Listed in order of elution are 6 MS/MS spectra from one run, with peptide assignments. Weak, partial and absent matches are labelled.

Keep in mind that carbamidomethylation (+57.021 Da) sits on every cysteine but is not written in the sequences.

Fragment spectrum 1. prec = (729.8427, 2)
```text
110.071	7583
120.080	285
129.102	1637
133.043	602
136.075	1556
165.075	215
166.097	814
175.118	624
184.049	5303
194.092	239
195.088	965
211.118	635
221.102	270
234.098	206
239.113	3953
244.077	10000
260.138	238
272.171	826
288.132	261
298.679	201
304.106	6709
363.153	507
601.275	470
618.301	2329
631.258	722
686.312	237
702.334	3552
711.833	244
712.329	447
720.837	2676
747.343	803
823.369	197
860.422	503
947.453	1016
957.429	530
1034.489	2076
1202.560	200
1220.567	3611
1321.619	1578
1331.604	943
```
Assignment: HTWSSLEPVCSR (almost certain, 99%)
Molecular formula: C62H95N19O20S; Error: -0.9 ppm; Explained intensity: 46%; Bond coverage: 8 of 11
Marked peaks: 175.118 y1 | 618.301 y5 | 747.343 y6 | 860.422 y7 | 947.453 y8 | 1034.489 y9 | 1220.567 y10 | 1321.619 y11 | 239.113 b2 | 712.329 b6 | 601.275 y5-NH3 | 1202.560 y10-H2O | 221.102 b2-H2O | 823.369 b7-H2O | 211.118 a2 | 720.837 parent-H2O^2+ | 260.138 TW-CO internal | 288.132 TW internal | 110.071 immonium H | 133.043 immonium C(cam)

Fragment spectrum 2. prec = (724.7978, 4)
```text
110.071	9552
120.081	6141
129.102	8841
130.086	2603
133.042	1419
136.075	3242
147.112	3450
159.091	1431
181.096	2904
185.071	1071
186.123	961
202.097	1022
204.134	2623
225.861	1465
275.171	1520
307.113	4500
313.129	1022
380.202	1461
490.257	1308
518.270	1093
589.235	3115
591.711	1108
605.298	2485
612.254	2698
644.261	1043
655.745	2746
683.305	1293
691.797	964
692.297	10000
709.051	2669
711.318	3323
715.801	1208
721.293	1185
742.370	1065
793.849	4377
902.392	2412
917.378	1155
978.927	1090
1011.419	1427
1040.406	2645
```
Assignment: M[Oxidation]PGCQHGTCHQPWQCICHSGWAGK (highly likely, 90%)
Molecular formula: C120H174N40O35S5; Error: -1.7 ppm; Explained intensity: 49%; Bond coverage: 9 of 23
Marked peaks: 147.112 y1 | 204.134 y2 | 275.171 y3 | 518.270 y5 | 605.298 y6 | 742.370 y7 | 902.392 y8 | 793.849 y13^2+ | 591.711 b10^2+ | 655.745 b11^2+ | 917.378 b23^3+ | 129.102 y1-H2O | 130.086 y1-NH3 | 186.123 y2-H2O | 181.096 b2-CH4SO | 110.071 immonium H | 133.042 immonium C(cam) | 159.091 immonium W

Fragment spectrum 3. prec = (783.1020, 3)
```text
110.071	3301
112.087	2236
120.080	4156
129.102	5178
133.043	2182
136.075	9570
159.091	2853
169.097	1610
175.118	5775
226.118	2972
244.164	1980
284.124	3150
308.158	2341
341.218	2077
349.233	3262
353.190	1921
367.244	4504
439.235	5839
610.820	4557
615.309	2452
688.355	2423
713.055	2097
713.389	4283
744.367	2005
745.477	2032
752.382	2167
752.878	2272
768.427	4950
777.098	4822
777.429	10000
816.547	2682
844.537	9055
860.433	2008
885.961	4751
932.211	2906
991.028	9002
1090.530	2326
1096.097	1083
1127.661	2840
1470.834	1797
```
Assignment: LPRPLPAVPGELTEATPNRYR (highly likely, 90%)
Molecular formula: C105H171N31O30; Error: +1.4 ppm; Explained intensity: 73%; Bond coverage: 9 of 20
Marked peaks: 175.118 y1 | 353.190 y5^2+ | 439.235 y7^2+ | 610.820 y10^2+ | 752.382 y13^2+ | 885.961 y16^2+ | 991.028 y18^2+ | 713.055 y19^3+ | 367.244 b3 | 745.477 b7 | 844.537 b8 | 1127.661 b11 | 1470.834 b14 | 688.355 y5-NH3 | 860.433 y7-NH3 | 1090.530 y9-NH3 | 349.233 b3-H2O | 816.547 a8 | 777.098 parent-H2O^3+ | 777.429 parent-NH3^3+ | 169.097 PA internal | 284.124 PGE internal | 112.087 immonium R-NH3 | 136.075 immonium Y | 713.389 y19^3+ 13C | 752.878 y13^2+ 13C

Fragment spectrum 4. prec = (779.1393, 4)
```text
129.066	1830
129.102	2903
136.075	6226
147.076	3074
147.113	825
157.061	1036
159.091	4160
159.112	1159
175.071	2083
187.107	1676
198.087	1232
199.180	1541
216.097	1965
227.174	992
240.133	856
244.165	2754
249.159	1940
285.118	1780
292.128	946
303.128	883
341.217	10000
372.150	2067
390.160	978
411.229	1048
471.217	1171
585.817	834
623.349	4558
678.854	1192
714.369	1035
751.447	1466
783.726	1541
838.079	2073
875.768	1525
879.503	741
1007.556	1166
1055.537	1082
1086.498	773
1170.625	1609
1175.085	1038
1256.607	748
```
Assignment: SSQSVLYSSNNKN[Deamidated]YLAWYQQKPGQPPK (less likely, 35%); SSQSVLYSSNN[Deamidated]KNYLAWYQQKPGQPPK (less likely, 30%); SSQSVLYSSN[Deamidated]NKNYLAWYQQKPGQPPK (less likely, 30%)
The peaks do not settle the modification site.
Marked peaks for the leading candidate: 147.113 y1 | 244.165 y2 | 341.217 y3 | 623.349 y6 | 751.447 y7 | 879.503 y8 | 1007.556 y9 | 1170.625 y10 | 585.817 y10^2+ | 678.854 y11^2+ | 714.369 y12^2+ | 1175.085 y20^2+ | 783.726 y20^3+ | 1256.607 y21^2+ | 838.079 y21^3+ | 875.768 y22^3+ | 175.071 b2 | 303.128 b3 | 390.160 b4 | 129.102 y1-H2O | 157.061 b2-H2O | 285.118 b3-H2O | 372.150 b4-H2O | 471.217 b5-H2O | 147.076 a2 | 159.112 SV-CO internal | 187.107 SV internal | 198.087 SQ-H2O internal | 216.097 SQ internal | 292.128 YQ internal | 136.075 immonium Y | 159.091 immonium W

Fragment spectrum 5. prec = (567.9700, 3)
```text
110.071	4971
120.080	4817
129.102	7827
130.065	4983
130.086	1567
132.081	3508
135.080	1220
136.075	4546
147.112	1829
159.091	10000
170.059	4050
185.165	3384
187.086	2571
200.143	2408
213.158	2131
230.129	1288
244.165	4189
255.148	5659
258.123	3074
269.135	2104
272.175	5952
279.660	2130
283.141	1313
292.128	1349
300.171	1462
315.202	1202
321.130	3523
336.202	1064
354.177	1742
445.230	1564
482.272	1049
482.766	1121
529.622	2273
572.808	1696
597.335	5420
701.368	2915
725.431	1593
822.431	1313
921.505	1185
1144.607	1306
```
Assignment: WLAWYQ[Deamidated]QKPGKAPK (about even, 45%); WLAWYQQ[Deamidated]KPGKAPK (less likely, 30%); WLAWYQQKPGKAPK picked at isotope +1 (less likely, 15%)
Marked peaks for the leading candidate: 147.112 y1 | 244.165 y2 | 315.202 y3 | 300.171 b2 | 129.102 y1-H2O | 130.086 y1-NH3 | 272.175 a2 | 136.075 immonium Y | 159.091 immonium W

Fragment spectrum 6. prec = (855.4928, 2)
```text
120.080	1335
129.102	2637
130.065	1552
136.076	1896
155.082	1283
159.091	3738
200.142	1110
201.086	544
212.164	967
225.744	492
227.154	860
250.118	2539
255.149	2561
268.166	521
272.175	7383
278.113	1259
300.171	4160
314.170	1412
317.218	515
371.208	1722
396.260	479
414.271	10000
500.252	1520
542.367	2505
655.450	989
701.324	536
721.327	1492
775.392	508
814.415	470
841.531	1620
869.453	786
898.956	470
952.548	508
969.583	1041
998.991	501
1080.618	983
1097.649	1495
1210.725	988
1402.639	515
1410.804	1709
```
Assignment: WLAELQQWLKPGLK (almost certain, 99%)
Molecular formula: C83H128N20O19; Error: +2.7 ppm; Explained intensity: 71%; Bond coverage: 10 of 13
Marked peaks: 317.218 y3 | 414.271 y4 | 542.367 y5 | 655.450 y6 | 841.531 y7 | 969.583 y8 | 1097.649 y9 | 1210.725 y10 | 1410.804 y12 | 300.171 b2 | 371.208 b3 | 500.252 b4 | 869.453 b7 | 129.102 y1-H2O | 396.260 y4-H2O | 1080.618 y9-NH3 | 272.175 a2 | 155.082 PG internal | 201.086 AE internal | 268.166 PGL internal | 314.170 LAE internal | 159.091 immonium W

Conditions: Sample species: Homo sapiens. The sample: material: urine; clinical group: healthy; extract: protein fraction (ultrafiltration retentate, digested); fraction: fraction 7-9; method: LC-MS/MS, Q Exactive. The fragmentation method was HCD.